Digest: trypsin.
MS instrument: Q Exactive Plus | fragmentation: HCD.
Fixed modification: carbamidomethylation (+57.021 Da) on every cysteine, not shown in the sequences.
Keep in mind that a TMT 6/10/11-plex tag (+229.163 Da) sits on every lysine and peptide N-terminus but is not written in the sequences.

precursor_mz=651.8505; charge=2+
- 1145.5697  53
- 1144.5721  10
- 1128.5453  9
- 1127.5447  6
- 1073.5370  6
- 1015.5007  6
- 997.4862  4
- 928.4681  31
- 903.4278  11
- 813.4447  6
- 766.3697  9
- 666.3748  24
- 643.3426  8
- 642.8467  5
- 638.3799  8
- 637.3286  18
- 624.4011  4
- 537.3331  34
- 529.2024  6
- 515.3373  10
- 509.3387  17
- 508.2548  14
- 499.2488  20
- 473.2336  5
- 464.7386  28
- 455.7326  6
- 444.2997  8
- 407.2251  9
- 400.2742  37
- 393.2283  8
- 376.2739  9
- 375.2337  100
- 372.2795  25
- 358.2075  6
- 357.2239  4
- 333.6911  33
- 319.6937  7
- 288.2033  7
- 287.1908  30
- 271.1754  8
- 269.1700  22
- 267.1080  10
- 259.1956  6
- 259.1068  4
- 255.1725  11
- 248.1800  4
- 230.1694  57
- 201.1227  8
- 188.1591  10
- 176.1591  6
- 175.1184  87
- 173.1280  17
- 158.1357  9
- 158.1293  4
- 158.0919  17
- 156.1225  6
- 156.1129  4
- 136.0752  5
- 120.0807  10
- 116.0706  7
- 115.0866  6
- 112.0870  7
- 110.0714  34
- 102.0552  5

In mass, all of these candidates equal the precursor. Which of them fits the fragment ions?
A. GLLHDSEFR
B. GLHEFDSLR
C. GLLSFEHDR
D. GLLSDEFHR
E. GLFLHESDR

Choice B, GLHEFDSLR. Matched b and y ions: 4 for A, 17 for B, 4 for C, 4 for D and 4 for E.

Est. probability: 0.99
Peak identities: 102.0552 immonium E; 110.0714 immonium H; 112.0870 immonium R-NH3; 120.0807 immonium F; 158.0919 y1-NH3; 173.1280 int(SL-CO); 175.1184 y1; 201.1227 int(SL); 230.1694 intact tag; 259.1956 a1; 267.1080 int(HE); 271.1754 y2-NH3; 287.1908 b1; 288.2033 y2; 333.6911 b4++; 357.2239 y3-H2O; 358.2075 y3-NH3; 372.2795 a2; 375.2337 y3; 400.2742 b2; 407.2251 b5++; 455.7326 b6-H2O++; 464.7386 b6++; 473.2336 y4-NH3; 499.2488 b7-H2O++; 508.2548 b7++; 509.3387 a3; 529.2024 int(HEFD); 537.3331 b3; 637.3286 y5; 638.3799 a4; 642.8467 precursor-H2O++; 643.3426 precursor-NH3++; 666.3748 b4; 766.3697 y6; 813.4447 b5; 903.4278 y7; 928.4681 b6; 997.4862 b7-H2O; 1015.5007 b7